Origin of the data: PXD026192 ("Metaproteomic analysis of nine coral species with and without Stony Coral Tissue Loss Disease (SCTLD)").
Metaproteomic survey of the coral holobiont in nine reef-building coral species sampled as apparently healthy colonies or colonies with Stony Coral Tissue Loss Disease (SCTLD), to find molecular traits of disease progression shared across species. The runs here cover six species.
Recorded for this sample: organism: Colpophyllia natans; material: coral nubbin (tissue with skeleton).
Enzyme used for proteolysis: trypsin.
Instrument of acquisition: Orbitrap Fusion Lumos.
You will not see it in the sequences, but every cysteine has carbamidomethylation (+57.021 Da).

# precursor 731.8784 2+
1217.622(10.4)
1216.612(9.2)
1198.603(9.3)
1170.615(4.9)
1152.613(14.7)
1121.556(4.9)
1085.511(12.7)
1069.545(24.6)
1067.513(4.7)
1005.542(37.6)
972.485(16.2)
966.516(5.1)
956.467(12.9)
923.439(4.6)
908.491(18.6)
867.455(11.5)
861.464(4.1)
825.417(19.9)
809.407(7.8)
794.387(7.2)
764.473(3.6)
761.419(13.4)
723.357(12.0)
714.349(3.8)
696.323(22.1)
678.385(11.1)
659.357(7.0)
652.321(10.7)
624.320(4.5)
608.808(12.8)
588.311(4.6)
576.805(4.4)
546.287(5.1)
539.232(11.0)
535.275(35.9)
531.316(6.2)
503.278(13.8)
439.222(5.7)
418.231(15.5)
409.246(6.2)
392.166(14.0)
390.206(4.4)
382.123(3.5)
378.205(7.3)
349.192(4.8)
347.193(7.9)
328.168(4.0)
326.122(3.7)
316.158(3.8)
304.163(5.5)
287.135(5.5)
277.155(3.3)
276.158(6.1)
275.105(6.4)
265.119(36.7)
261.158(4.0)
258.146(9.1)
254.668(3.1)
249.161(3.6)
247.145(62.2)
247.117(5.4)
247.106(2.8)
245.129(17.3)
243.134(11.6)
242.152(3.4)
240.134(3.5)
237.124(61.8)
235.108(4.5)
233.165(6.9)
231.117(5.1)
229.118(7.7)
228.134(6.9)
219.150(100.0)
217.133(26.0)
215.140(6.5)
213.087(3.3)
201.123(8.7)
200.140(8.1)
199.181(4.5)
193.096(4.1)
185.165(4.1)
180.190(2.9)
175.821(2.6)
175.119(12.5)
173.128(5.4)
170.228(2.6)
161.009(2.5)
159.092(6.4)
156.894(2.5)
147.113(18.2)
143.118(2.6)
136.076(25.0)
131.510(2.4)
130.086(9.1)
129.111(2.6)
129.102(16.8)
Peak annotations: 147.113 [y1] | 276.158 [y2] | 347.193 [y3] | 418.231 [y4] | 531.316 [y5] | 678.385 [y6] | 825.417 [y7] | 972.485 [y8] | 1069.545 [y9] | 535.275 [y9^2] | 1216.612 [y10] | 608.808 [y10^2] | 247.145 [b2] | 129.102 [y1-18] | 130.086 [y1-17] | 258.146 [y2-18] | 761.419 [y7-64] | 908.491 [y8-64] | 1005.542 [y9-64] | 503.278 [y9-64^2] | 1152.613 [y10-64] | 1198.603 [y10-18] | 219.150 [a2] | 723.357 [parent-17^2] | 392.166 [internal PFM[+15.9949]] | 539.232 [internal FPFM[+15.9949]] | 652.321 [internal PFM[+15.9949]FL] | 1217.622 [y10 iso1]
Best hit: FVFPFM[+15.9949]FLAAEK
Assignment confidence: secure
Next best: n/a
Mods: oxidation on M6 | Chemical formula: C74H103N13O16S | Calculated monoisotopic mass: 1461.7366 Da | Precursor error: +3.8 ppm | Cleavages seen: 10 of 11 | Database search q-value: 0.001 | Measured neutral mass: 1461.742 Da